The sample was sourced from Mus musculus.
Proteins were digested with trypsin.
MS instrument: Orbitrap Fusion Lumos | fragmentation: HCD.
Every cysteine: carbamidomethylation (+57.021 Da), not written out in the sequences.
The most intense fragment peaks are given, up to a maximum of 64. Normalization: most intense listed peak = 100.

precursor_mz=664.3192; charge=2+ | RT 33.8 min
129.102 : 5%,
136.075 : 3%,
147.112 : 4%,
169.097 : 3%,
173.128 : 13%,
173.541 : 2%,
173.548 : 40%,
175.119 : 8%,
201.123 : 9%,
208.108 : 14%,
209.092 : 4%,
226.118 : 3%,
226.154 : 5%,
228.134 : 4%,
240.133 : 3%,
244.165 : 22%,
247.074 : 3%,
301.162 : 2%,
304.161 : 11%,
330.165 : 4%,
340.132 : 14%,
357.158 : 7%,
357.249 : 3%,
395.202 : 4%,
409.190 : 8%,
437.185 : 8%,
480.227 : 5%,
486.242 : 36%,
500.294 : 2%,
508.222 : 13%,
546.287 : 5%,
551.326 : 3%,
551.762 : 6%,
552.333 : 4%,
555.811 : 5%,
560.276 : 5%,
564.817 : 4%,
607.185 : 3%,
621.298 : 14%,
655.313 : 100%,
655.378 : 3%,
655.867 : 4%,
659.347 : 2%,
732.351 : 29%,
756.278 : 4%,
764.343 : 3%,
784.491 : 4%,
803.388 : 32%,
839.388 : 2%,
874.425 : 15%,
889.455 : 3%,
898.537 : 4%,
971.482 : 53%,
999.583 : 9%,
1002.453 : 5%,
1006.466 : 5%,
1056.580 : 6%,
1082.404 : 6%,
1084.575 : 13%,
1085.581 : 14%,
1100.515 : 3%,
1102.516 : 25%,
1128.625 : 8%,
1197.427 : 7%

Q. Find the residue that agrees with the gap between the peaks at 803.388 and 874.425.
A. That is a gap of 71.037, so it matches alanine (A) (residue mass 71.037).

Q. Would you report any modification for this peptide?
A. No, nothing to report.

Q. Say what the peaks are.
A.
| m/z | ion |
|---|---|
| 175.12 | y(1) |
| 304.16 | y(2) |
| 546.29 | y(4) |
| 732.35 | y(6) |
| 803.39 | y(7) |
| 874.43 | y(8) |
| 971.48 | y(9) |
| 486.24 | y(9)^2 |
| 1102.52 | y(10) |
| 551.76 | y(10)^2 |
| 226.12 | b(2) |
| 357.16 | b(3) |
| 208.11 | b(2)-H2O |
| 209.09 | b(2)-NH3 |
| 340.13 | b(3)-NH3 |
| 437.19 | b(4)-NH3 |
| 508.22 | b(5)-NH3 |
| 764.34 | b(8)-H2O |
| 1006.47 | b(10)-H2O |
| 655.31 | precursor-H2O^2 |
| 169.10 | int. PA |
| 240.13 | int. PAA |

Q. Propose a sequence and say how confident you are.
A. QPMPAAGELEER
Match confidence: 0.99
Not ruled out: none found

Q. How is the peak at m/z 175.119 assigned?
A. The annotation at m/z 175.119 is y(1), which stands for the last residue (R), charge 1+.

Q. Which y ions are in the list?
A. y1, y2, y4, y6, y7, y8, y9 and y10.

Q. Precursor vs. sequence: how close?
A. By calculation the m/z is 664.3192, which means an error of 0.0 ppm.